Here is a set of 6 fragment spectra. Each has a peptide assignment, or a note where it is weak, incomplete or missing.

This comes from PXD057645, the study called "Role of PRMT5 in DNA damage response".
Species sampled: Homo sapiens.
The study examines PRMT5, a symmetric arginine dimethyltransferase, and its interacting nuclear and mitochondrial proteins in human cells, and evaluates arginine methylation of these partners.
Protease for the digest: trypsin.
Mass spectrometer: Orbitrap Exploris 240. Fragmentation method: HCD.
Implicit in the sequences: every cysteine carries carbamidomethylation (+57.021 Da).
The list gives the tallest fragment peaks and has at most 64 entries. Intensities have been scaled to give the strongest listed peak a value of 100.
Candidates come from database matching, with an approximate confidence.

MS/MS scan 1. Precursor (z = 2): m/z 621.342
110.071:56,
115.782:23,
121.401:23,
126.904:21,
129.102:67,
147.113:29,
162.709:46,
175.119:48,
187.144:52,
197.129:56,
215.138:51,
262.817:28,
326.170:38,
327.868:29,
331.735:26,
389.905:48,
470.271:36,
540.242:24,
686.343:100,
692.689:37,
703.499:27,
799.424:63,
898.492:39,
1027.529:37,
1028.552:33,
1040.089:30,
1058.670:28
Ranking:
- LTEVLTDSHVK (95%)
Mods: none
Share of listed intensity explained: 57%
Bond coverage: 6 of 10
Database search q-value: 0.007
Measured neutral mass: 1240.669 Da
Order taken from the database: L1-T2, T6-D7, S8-V10
Marked peaks: 110.071 -> H immonium; 129.102 -> y1-H2O+; 147.113 -> y1+; 187.144 -> a2+; 197.129 -> b2-H2O+; 215.138 -> b2+; 326.170 -> b3-H2O+; 470.271 -> y4+; 686.343 -> y6+; 799.424 -> y7+; 898.492 -> y8+; 1027.529 -> y9+

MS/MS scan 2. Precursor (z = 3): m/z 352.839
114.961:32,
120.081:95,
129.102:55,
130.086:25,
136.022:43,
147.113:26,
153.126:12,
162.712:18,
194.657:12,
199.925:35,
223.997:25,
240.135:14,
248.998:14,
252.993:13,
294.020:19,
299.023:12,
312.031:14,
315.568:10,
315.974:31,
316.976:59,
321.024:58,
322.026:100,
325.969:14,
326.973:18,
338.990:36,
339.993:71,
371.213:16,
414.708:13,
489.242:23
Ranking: not identified
Measured neutral mass: 1055.495 Da

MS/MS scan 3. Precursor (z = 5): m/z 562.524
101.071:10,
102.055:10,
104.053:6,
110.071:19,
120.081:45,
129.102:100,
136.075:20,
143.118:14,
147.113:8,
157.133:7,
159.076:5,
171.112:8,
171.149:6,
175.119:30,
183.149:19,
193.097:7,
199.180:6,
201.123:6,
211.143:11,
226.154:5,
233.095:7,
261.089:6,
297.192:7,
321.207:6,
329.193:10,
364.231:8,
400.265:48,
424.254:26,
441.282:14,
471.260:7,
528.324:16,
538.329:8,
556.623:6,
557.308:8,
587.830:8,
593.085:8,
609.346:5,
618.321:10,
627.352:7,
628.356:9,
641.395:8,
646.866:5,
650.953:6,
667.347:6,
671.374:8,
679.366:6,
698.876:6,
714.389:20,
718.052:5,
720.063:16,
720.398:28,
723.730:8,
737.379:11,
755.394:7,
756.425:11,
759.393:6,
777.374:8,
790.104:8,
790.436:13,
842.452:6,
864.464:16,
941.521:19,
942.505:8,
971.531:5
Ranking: no reliable match
Measured neutral mass: 2807.584 Da

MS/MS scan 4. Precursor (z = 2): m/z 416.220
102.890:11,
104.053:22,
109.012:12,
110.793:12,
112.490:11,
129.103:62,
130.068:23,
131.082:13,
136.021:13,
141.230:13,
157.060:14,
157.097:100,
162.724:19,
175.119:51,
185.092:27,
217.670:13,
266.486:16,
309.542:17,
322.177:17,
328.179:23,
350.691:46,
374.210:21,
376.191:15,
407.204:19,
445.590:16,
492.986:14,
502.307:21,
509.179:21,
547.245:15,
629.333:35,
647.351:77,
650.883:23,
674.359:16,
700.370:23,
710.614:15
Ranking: no reliable match
Measured neutral mass: 830.425 Da

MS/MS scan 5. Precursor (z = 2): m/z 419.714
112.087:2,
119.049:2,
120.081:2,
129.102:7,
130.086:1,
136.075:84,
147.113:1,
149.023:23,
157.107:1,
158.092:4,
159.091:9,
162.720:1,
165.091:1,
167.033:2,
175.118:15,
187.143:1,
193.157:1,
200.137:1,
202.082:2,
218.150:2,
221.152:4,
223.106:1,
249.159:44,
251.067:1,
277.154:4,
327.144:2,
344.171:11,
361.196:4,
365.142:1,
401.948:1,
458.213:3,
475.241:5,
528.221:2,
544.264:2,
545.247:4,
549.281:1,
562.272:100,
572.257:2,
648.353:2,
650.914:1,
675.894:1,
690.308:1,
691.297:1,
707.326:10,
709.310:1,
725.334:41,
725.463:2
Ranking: none found
Measured neutral mass: 837.413 Da

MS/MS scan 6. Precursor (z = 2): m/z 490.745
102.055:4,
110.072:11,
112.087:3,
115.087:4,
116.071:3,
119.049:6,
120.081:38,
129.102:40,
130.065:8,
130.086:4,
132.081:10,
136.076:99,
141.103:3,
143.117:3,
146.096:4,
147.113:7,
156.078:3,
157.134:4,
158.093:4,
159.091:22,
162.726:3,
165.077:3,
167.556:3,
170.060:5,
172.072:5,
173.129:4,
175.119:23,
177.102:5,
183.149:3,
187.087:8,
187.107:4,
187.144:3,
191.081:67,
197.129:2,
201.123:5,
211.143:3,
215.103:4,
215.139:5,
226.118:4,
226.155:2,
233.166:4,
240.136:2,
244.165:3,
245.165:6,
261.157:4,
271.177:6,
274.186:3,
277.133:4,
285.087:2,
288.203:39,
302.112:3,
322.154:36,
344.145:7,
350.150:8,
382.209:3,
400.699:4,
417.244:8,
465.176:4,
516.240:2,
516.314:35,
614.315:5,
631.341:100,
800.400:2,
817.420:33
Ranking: no peptide assigned
Measured neutral mass: 979.475 Da